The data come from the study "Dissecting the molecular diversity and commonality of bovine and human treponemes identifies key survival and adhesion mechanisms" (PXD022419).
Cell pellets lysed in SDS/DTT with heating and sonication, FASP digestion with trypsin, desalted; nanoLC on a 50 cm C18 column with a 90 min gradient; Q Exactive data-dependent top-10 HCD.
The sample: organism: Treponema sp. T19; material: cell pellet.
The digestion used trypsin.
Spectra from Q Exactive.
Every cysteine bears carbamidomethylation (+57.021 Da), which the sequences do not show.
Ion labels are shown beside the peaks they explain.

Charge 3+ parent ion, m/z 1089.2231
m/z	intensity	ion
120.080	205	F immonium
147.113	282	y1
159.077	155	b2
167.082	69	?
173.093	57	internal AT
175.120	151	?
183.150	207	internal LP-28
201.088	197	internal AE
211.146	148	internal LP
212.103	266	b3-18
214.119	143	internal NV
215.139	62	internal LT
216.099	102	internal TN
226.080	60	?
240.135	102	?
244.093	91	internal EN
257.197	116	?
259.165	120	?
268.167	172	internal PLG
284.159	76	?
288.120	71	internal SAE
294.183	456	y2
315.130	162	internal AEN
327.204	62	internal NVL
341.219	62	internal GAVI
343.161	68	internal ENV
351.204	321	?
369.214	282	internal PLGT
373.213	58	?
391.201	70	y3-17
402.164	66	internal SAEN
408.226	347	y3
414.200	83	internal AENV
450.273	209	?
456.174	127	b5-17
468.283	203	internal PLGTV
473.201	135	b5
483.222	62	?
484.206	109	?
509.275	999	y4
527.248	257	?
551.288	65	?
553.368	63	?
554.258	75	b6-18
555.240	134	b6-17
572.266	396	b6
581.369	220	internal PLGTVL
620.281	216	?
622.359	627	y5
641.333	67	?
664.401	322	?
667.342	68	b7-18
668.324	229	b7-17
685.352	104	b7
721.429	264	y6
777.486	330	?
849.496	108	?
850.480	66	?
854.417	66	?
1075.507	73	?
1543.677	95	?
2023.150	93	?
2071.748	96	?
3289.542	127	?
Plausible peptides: {"ASAENVLPLGTVLTLAATGSEM(ox)NCGAVITNFK": 0.90}
Elemental formula: C140H233N37O48S2
Calculated monoisotopic mass: 3264.6370 Da
Mass error: +3.2 ppm
Intensity explained: 68%
Backbone bonds with an ion: 10 of 31
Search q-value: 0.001
Protein match: Alcohol dehydrogenase iron-type/glycerol dehydrogenase GldA domain-containing protein (HMPREF9195_02382, A0AA87TDX6)
Residues the ladder does not order: A1-S2, A3-N5, P8-A26